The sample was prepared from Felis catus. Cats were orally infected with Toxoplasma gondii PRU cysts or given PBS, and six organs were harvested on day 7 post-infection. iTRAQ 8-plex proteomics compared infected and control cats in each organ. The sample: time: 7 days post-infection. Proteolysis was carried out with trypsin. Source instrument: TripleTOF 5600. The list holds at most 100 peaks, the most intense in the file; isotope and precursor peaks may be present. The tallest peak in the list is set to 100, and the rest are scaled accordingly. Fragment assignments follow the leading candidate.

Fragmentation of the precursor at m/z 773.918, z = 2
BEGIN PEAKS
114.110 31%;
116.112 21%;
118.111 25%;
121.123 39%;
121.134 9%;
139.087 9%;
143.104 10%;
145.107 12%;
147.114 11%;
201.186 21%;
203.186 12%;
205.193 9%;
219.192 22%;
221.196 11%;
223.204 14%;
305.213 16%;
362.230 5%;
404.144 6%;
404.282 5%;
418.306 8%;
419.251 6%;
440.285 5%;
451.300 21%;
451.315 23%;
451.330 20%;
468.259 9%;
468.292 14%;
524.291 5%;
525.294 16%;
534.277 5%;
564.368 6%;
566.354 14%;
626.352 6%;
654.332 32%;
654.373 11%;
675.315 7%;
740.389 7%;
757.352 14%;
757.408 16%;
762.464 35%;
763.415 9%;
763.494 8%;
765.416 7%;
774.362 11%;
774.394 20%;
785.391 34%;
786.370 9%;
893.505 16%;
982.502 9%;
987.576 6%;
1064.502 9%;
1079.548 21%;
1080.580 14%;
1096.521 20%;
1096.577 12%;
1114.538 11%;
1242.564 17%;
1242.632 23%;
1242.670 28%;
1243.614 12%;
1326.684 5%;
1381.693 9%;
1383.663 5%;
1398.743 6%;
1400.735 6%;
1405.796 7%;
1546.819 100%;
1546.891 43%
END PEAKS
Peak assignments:
| m/z | ion |
|---|---|
| 451.32 | y1 +K(+304.21) |
| 762.46 | y4 +PVD |
| 893.51 | y5 +M |
| 1079.55 | y7 +GE |
| 525.29 | b2 +(+304.21)-YG |
| 654.33 | b3 +E |
| 1096.52 | b7 |
| 440.29 | a1 |
| 626.35 | a3 |
| 765.42 | parent-NH3²⁺ |
| 305.21 | whole tag |
| 114.11 | reporter |
| 116.11 | reporter |
| 118.11 | reporter |
Best match: (+304.21)-YGEMPVDK(+304.21)
Confidence: 99%
Mods: an iTRAQ 8-plex tag on the N-terminus and an iTRAQ 8-plex tag on K8; Theoretical neutral mass: 1545.8322 Da; Intensity explained: 26%; Bond coverage: 5 of 7; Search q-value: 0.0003; Protein: Scaffold protein ILK (ILK, A0ABI7Z7G9); Observed mass: 1545.821 Da; Residues the ladder does not order: P5-D7